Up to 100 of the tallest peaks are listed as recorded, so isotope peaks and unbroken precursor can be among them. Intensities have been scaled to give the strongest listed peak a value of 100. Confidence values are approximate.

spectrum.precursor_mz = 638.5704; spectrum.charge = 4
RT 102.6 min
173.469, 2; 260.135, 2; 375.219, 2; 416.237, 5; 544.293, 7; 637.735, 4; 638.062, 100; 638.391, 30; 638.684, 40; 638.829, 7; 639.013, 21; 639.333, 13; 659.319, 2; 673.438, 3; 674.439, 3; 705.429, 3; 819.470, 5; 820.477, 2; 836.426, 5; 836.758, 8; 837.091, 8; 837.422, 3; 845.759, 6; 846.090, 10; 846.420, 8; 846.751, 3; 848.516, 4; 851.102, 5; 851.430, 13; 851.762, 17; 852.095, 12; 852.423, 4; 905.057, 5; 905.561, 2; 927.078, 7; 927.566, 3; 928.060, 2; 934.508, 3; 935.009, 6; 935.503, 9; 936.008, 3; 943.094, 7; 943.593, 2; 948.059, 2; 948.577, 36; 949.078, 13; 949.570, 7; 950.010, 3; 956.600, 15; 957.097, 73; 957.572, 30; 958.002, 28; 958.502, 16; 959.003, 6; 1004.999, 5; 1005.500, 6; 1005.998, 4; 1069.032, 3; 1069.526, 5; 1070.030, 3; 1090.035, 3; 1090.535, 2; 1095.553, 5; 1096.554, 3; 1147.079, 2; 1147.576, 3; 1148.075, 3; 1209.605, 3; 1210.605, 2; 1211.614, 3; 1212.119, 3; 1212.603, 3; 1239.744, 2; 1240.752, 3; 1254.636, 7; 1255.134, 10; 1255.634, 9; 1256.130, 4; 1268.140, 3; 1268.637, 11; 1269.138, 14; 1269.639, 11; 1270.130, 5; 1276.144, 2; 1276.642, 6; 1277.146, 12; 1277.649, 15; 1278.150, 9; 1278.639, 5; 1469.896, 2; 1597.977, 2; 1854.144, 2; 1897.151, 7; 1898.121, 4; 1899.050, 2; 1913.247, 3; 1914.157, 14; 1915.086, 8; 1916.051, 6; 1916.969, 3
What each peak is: z12+H (1277.649), parent^2 M+2 (1277.146), c4 (544.293), z19^2 M+1 (1005.500), parent^2 M+1 (1276.642), z19^2 (1004.999), c3 (416.237), z20^2 M+1 (1069.526), z19^2 M+2 (1005.998), z20^2 (1069.032), z21^2 M+2 (1148.075), c22^2 (1211.614), z20^2 M+2 (1070.030), c22^2 M+1 (1212.119), z21^2 M+1 (1147.576), c2 (260.135), z21^2 (1147.079), parent^2 (1276.144), z3 (375.219), c5 (659.319)
Sequence: NQRQDYLNGAVSGSVQATDRLMK
Match confidence: very likely, 90%
Other possibilities: -
Mods: none; Formula: C105H175N35O37S; Mass error: -3.3 ppm; Explained intensity: 11%; Bonds covered: 6 of 22; From protein: Ubiquitin-conjugating enzyme E2 Q1 (Ube2q1, Q7TSS2); Protein's organism: Mus musculus

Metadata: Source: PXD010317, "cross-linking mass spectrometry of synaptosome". In terms of species, the sample is from Mus musculus. Experimental condition: run type: fraction series; strain: C57BL/6; material: hippocampus; extract: synaptosome fraction; treatment: DSSO cross-linking; fraction: SCX fraction 19. Proteolysis was carried out with trypsin. Spectra from LTQ Orbitrap Elite, fragmentation method ETD.